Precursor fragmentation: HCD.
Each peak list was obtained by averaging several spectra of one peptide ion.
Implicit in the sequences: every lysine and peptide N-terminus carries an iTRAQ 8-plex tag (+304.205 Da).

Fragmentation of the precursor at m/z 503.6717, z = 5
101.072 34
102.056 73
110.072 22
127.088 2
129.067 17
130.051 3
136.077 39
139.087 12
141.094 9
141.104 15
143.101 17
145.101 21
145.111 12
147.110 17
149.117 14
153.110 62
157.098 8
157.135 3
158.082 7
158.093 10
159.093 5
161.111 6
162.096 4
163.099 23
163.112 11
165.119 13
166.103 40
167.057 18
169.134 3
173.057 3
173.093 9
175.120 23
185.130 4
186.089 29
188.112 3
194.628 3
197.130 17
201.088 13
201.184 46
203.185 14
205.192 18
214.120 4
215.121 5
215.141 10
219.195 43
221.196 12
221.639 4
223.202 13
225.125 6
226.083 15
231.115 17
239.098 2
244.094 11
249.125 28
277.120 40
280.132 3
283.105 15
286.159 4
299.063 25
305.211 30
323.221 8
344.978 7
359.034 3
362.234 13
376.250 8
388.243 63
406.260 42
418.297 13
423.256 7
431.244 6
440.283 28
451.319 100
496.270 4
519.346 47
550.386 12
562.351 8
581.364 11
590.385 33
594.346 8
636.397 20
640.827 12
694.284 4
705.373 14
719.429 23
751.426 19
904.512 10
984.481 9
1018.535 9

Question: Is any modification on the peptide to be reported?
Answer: None.

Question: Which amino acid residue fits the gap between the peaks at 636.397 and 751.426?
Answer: Gap of 115.029 observed, consistent with residue mass 115.027 for aspartate (D).

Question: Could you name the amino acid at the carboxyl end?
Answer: It is lysine (K).

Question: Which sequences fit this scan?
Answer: TLAEGQNVEFEIQDGQK
Assignment confidence: firm, 99%
Not ruled out: none

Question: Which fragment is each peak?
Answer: 451.32 (y1), 636.40 (y3), 751.43 (y4), 406.26 (b1), 519.35 (b2), 590.39 (b3), 719.43 (b4), 904.51 (b6), 1018.54 (b7), 562.35 (y2-NH3), 431.24 (y5-H2O^2), 101.07 (imm(Q)), 102.06 (imm(E)), 305.21 (whole tag)